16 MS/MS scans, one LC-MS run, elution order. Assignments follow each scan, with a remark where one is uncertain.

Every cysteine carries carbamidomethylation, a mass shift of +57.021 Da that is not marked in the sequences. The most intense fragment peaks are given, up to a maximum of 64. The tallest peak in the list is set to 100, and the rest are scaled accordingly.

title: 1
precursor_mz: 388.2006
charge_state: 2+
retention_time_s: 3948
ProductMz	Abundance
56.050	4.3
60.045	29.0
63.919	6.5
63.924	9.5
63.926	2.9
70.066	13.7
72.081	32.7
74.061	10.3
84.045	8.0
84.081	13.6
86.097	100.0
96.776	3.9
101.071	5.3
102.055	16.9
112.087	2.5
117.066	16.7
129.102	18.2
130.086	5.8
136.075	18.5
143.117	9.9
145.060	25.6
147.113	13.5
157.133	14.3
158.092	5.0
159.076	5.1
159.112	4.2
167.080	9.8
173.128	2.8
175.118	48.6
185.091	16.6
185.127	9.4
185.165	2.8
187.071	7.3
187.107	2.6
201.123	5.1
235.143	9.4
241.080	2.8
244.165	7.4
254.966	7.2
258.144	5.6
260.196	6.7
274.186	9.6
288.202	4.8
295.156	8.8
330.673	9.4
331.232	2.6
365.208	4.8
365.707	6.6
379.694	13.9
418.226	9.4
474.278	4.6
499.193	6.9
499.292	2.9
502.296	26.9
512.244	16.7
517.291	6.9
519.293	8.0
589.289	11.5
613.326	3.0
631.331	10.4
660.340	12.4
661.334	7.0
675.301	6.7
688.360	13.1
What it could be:
1) SGEDLVR, probability 0.75
2) other, probability 0.25
Assigned peaks:
86.097: Imm-L/I
175.118: y1
72.081: Imm-V
60.045: a1
502.296: y4
145.060: b2
102.055: Imm-E
117.066: a2
688.360: y6
274.186: y2
84.045: Imm-E-H2O
187.071: int(GE)
159.076: int(GE-CO)
158.092: y1-NH3
613.326: y5-H2O
112.087: Imm-R-NH3

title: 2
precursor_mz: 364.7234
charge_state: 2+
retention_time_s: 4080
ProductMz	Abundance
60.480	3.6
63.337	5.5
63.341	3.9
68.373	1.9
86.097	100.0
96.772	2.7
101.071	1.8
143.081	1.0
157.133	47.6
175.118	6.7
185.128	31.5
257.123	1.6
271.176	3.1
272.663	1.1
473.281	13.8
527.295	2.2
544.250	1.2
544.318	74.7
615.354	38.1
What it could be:
1) LAAGQLR, probability 0.75
2) other, probability 0.25
Assigned peaks:
86.097: Imm-L/I
544.318: y5
157.133: a2
615.354: y6
185.128: b2
473.281: y4
175.118: y1
271.176: y2-NH3
527.295: y5-NH3
101.071: Imm-Q
257.123: int(AGQ)
272.663: y5(2+)
143.081: int(AA)

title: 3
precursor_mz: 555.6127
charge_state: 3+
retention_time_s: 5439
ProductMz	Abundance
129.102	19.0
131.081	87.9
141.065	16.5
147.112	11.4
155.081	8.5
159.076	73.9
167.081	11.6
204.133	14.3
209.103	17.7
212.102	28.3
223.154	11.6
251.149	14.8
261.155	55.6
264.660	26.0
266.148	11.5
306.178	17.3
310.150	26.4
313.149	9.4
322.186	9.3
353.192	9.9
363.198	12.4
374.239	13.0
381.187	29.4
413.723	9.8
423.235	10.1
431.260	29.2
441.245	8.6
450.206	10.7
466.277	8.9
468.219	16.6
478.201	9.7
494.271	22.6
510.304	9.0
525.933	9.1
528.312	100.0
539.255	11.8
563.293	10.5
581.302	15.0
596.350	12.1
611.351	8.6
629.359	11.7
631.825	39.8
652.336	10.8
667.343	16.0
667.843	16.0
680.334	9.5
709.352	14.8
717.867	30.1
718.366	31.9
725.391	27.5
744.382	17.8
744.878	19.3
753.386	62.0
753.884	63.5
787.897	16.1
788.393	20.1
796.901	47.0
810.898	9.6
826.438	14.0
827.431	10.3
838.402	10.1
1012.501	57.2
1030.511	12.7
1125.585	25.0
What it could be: not identified

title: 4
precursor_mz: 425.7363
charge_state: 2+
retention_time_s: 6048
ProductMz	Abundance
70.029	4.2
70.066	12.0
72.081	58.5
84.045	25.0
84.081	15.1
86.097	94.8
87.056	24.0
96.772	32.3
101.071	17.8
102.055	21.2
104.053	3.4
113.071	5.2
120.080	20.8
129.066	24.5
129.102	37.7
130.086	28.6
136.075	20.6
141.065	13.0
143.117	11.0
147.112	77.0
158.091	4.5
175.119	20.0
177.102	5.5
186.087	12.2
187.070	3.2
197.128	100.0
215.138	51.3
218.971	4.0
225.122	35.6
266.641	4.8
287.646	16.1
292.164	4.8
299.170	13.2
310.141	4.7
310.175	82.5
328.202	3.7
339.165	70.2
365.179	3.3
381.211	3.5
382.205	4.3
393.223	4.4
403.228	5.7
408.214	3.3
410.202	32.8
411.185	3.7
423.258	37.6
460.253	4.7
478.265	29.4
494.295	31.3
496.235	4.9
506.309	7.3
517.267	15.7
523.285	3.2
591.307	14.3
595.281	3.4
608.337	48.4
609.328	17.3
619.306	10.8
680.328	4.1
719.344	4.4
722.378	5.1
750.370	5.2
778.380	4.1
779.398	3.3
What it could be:
1) ELNALYK, probability 0.95
Mods: none | Order taken from the database: E1-L2
Assigned peaks:
86.097: Imm-L/I
310.175: y2
147.112: y1
339.165: b3-H2O
215.138: a2
608.337: y5
129.102: y1-H2O
423.258: y3
225.122: b2-H2O
410.202: b4-H2O
494.295: y4
130.086: y1-NH3
84.045: Imm-E-H2O
87.056: Imm-N
102.055: a1
136.075: Imm-Y
84.081: Imm-K-NH3
591.307: y5-NH3
299.170: int(LNA)
186.087: int(NA)
292.164: y2-H2O
158.091: int(NA-CO)
411.185: b4-NH3
523.285: b5-H2O

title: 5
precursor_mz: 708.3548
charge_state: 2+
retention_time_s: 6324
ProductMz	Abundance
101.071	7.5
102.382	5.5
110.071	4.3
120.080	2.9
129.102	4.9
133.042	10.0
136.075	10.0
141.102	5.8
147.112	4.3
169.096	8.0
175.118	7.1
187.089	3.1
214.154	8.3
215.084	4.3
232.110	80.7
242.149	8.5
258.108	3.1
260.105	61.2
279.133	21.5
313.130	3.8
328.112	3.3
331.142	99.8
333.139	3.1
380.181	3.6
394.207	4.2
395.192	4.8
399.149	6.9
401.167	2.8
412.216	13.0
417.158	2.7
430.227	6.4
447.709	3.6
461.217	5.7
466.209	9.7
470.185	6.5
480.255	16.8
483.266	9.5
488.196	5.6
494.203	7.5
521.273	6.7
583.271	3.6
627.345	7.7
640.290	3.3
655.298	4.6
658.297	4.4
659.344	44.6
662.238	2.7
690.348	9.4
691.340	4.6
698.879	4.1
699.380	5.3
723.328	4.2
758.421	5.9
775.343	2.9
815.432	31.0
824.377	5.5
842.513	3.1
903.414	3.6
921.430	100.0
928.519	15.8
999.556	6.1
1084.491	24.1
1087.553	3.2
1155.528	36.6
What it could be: no reliable match

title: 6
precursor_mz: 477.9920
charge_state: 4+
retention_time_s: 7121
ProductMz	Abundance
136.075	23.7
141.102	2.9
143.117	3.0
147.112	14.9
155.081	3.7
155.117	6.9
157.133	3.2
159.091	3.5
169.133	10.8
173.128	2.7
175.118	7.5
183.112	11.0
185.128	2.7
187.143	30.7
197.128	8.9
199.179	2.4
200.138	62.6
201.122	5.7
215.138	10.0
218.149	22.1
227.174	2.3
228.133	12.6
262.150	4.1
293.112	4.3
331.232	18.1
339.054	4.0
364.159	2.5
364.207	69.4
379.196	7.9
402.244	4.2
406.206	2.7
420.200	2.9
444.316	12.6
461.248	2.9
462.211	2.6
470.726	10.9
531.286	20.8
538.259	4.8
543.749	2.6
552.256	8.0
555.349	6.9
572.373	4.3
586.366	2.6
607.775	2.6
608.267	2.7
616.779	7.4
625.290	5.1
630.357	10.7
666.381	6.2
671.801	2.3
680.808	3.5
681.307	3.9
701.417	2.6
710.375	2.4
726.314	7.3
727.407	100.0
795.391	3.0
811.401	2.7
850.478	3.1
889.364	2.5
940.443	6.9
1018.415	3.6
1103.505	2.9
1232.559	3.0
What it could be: none found

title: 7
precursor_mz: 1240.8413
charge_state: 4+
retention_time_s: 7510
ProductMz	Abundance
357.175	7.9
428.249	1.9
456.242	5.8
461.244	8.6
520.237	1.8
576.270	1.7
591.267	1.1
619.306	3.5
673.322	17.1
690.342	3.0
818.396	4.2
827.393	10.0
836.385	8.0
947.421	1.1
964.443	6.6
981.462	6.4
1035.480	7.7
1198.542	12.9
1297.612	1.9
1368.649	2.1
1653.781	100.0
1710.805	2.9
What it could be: unassigned

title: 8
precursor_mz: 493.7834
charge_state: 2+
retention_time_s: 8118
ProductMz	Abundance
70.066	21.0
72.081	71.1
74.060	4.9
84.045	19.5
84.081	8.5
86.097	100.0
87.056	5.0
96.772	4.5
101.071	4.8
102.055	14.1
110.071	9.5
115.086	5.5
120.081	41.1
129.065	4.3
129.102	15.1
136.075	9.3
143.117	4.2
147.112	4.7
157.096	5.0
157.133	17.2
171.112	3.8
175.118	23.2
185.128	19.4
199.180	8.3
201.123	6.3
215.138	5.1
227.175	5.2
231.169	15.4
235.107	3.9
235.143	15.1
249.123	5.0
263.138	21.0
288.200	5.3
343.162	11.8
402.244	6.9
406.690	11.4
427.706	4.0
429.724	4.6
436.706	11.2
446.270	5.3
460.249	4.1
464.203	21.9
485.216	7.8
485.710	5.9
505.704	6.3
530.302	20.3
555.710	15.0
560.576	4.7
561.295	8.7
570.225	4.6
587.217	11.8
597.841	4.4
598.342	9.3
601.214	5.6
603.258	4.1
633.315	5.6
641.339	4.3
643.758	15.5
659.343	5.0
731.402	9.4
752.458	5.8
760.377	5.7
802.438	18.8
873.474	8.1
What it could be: unknown

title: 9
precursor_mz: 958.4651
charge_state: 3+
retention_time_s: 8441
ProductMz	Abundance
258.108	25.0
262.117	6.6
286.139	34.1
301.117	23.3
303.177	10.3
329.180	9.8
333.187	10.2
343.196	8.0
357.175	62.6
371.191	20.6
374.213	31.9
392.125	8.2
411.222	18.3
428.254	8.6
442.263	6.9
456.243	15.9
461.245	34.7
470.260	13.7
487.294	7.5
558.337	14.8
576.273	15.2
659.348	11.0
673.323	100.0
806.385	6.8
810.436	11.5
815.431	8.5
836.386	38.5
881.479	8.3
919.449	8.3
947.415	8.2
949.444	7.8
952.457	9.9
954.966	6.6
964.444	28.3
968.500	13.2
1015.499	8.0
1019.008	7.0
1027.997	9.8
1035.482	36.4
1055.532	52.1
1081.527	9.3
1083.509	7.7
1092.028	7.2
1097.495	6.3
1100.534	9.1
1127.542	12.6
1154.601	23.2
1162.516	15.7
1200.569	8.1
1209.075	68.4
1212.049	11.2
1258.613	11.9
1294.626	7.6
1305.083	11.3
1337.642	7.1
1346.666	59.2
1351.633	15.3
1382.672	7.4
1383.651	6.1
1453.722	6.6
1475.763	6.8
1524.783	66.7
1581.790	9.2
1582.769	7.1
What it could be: no confident match

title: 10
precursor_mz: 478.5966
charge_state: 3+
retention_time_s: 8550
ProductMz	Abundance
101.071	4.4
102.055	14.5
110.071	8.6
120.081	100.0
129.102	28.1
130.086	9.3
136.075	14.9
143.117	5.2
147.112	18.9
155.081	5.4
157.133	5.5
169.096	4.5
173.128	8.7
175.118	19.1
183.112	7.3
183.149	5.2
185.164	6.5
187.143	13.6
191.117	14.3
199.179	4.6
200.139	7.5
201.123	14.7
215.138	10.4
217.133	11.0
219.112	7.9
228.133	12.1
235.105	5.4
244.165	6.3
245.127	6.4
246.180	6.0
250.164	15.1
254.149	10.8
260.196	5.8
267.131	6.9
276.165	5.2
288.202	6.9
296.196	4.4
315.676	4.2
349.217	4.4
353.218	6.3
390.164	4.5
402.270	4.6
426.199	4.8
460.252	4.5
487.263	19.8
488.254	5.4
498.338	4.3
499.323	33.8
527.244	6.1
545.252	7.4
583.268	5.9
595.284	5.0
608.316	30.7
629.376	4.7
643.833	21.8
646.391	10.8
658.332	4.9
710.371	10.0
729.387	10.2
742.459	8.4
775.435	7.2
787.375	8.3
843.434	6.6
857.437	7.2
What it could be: unknown

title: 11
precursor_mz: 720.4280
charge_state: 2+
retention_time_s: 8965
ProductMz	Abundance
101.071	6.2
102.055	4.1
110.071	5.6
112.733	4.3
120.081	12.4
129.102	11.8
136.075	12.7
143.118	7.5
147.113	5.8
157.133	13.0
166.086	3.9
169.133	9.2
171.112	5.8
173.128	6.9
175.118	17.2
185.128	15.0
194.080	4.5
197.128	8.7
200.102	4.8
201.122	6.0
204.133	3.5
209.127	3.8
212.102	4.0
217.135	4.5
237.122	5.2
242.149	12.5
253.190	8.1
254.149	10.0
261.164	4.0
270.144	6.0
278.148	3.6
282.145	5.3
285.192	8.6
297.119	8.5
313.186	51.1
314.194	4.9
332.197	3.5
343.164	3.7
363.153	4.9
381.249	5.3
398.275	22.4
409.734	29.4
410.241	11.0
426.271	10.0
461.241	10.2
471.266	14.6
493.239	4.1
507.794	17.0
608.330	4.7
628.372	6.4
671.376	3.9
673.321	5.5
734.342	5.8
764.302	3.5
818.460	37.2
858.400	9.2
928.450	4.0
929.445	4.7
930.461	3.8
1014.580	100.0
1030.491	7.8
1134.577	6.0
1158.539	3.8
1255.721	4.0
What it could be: no peptide assigned

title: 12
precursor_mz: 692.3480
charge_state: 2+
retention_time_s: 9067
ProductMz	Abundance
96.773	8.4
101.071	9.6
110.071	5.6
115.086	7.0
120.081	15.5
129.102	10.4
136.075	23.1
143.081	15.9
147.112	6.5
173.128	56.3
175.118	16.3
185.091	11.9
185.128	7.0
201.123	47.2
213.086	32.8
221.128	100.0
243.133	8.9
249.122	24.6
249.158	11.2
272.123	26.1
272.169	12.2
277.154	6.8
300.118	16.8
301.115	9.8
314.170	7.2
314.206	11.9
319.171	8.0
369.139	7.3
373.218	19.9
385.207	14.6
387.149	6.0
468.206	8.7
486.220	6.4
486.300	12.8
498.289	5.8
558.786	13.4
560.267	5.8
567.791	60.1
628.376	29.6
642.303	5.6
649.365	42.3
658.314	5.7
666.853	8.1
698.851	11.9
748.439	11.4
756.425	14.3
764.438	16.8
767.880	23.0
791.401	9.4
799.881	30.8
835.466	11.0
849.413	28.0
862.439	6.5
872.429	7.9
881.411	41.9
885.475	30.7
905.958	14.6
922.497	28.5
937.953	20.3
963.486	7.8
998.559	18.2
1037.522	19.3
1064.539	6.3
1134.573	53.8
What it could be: not identified

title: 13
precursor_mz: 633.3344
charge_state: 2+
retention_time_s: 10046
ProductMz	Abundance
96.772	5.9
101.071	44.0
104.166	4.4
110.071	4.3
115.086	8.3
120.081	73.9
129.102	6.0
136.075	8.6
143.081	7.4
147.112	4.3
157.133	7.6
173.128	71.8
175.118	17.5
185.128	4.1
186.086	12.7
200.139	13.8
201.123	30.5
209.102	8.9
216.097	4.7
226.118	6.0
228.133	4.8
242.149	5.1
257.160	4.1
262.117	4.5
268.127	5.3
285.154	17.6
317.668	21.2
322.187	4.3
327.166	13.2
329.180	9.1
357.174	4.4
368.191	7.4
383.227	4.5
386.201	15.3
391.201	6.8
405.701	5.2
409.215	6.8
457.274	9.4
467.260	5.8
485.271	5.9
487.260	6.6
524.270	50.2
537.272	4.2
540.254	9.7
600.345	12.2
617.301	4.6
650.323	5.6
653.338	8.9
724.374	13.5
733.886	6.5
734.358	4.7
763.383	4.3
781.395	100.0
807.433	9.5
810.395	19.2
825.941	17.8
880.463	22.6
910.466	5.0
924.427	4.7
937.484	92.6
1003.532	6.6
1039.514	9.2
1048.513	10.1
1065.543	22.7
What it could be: no peptide assigned

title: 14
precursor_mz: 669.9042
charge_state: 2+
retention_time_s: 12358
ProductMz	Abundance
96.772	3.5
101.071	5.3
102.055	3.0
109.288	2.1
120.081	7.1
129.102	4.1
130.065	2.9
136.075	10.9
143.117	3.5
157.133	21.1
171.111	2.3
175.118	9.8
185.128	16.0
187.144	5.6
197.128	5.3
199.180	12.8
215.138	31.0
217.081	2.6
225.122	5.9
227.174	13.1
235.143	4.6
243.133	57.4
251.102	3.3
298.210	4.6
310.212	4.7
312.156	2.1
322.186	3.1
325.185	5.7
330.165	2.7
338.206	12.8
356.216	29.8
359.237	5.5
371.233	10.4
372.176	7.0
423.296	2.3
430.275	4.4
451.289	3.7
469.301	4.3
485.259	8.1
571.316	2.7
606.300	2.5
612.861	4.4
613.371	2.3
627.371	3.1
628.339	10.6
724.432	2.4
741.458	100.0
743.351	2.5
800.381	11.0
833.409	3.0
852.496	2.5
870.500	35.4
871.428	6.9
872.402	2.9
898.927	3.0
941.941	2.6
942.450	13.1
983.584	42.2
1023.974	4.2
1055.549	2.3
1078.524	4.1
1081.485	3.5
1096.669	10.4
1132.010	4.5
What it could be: unknown

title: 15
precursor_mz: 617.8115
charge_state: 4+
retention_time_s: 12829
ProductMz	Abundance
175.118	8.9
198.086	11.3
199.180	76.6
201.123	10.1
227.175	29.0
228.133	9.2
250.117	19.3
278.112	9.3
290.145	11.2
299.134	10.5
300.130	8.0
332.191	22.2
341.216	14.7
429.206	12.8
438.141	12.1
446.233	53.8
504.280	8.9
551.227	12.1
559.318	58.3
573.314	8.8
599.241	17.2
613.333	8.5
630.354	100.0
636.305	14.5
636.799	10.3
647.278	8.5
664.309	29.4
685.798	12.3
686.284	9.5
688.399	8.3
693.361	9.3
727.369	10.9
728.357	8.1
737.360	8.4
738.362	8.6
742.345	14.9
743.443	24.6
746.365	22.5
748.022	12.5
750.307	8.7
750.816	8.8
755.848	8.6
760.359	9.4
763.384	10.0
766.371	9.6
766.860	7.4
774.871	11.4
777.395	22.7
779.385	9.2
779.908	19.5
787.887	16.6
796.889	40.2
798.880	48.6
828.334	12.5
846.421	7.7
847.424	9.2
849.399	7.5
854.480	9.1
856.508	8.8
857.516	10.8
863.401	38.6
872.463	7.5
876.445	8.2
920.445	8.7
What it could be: not identified

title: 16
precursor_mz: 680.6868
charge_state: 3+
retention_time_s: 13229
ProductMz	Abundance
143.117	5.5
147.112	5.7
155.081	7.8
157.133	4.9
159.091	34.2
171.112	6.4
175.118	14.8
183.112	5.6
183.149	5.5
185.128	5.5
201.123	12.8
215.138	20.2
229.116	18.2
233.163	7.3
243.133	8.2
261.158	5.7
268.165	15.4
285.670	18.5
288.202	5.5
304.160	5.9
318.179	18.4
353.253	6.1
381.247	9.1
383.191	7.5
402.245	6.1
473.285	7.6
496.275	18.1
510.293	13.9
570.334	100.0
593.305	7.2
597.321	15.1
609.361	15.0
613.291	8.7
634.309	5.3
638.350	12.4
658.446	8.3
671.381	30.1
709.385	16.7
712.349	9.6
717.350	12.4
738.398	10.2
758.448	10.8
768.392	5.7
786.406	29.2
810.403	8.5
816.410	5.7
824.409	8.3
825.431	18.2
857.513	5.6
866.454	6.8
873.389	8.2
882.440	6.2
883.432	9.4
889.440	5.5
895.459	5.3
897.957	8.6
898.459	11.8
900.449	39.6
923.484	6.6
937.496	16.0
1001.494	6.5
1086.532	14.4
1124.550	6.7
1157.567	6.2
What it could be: no peptide assigned

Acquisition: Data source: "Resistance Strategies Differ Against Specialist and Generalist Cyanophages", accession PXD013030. enzyme=trypsin. Measured on Q Exactive (HCD).